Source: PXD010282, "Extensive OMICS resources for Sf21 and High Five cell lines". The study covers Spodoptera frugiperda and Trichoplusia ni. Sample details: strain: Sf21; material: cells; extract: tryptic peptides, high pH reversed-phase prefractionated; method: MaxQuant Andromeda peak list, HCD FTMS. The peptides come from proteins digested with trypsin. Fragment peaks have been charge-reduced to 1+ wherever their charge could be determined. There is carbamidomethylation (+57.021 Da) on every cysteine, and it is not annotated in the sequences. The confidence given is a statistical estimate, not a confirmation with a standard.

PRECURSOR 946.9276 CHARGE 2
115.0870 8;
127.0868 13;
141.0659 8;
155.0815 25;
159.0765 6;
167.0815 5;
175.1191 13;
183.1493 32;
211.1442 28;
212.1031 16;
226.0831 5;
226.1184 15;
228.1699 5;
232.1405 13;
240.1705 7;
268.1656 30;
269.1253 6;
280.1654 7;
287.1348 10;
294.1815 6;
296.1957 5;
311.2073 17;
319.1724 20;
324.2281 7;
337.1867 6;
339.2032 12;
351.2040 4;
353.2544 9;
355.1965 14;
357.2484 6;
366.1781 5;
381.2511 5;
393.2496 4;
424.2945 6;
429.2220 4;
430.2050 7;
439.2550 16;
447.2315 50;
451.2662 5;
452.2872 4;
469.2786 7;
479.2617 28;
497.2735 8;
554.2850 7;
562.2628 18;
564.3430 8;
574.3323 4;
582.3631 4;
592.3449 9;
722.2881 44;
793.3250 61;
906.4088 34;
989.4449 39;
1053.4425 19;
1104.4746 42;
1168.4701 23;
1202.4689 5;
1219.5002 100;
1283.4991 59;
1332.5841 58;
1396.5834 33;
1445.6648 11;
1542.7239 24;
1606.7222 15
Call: GTAGPLLDDM[Oxidation]LACDQSGR
P(correct): 0.99
Modified residues: oxidation on M10 | Molecular formula: C75H125N23O30S2 | Calculated monoisotopic mass: 1891.8404 Da | Precursor error: +0.1 ppm | Share of listed intensity explained: 87% | Backbone bonds with an ion: 14 of 17 | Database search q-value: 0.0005 | Source protein: 116 kDa U5 small nuclear ribonucleoprotein component (LOC118262309, A0A2H1WWK8) | Species: Spodoptera frugiperda | Measured neutral mass: 1891.841 Da
Peaks accounted for:
ion	m/z
y(11)-CH4SO	1219.50
y(7)	793.33
y(11)	1283.50
y(12)-CH4SO	1332.58
y(4)	447.23
y(6)	722.29
y(10)-CH4SO	1104.47
y(9)-CH4SO	989.44
y(8)	906.41
y(12)	1396.58
internal PL-CO	183.15
internal GPL	268.17
b(6)-H2O	479.26
internal PL	211.14
internal GP	155.08
y(14)-CH4SO	1542.72
y(10)	1168.47
y(3)	319.17
y(9)	1053.44
y(5)	562.26
b(3)-H2O	212.10
internal PLLD	439.26
y(14)	1606.72
internal AGP	226.12
y(2)	232.14
y(1)	175.12
internal GP-CO	127.09
internal AGPL	339.20
y(13)-CH4SO	1445.66
b(4)	287.13
b(7)-H2O	592.34
b(6)	497.27
b(2)-H2O	141.07
internal PLL	324.23
y(4)-NH3	430.21
internal PLLDD	554.29
a(6)	469.28
b(2)	159.08
b(4)-H2O	269.13
b(5)-H2O	366.18
internal GPLL	381.25
y(4)-H2O	429.22